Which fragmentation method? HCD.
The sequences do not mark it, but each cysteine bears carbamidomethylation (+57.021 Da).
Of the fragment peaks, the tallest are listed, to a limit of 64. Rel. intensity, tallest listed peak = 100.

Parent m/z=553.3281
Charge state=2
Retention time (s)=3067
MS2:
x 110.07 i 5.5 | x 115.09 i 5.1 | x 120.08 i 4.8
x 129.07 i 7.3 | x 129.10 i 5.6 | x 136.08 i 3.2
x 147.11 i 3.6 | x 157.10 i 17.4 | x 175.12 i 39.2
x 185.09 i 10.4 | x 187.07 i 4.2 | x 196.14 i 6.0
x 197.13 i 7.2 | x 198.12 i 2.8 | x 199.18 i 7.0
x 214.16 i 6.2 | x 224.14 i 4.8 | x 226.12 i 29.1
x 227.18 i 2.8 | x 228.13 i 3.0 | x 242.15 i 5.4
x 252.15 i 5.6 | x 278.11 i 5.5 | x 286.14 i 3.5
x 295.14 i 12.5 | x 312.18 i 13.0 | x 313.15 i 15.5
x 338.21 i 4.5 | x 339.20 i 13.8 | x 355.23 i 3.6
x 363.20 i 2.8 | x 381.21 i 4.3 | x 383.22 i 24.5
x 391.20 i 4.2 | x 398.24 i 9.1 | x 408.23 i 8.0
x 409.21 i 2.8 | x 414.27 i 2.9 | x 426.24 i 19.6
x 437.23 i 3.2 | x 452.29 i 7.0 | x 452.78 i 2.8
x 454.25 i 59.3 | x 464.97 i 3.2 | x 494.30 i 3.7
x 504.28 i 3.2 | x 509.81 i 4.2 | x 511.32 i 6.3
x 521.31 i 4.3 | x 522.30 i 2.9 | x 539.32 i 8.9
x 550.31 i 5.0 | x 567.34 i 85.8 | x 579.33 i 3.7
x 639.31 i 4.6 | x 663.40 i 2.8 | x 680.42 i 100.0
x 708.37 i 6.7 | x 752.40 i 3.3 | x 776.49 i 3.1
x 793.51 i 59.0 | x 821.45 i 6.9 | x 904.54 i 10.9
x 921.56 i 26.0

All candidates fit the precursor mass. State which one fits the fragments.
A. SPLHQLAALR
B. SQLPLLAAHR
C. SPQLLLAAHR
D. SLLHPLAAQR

C = SPQLLLAAHR. The b and y ion matches total 4 for A, 9 for B, 13 for C and 2 for D.

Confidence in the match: confident
Identified fragments:
175.12  y1+
312.18  y2+
383.22  y3+
454.25  y4+
567.34  y5+
680.42  y6+
793.51  y7+
921.56  y8+
509.81  y9++
185.09  b2+
313.15  b3+
426.24  b4+
539.32  b5+
437.23  y4-NH3+
550.31  y5-NH3+
663.40  y6-NH3+
904.54  y8-NH3+
295.14  b3-H2O+
408.23  b4-H2O+
521.31  b5-H2O+
157.10  a2+
398.24  a4+
511.32  a5+
198.12  int(PQ-CO)
199.18  int(LL-CO)
214.16  int(QL-CO)
226.12  int(PQ)
227.18  int(LL)
242.15  int(QL)
339.20  int(PQL)
355.23  int(QLL)
452.29  int(PQLL)
110.07  Imm-H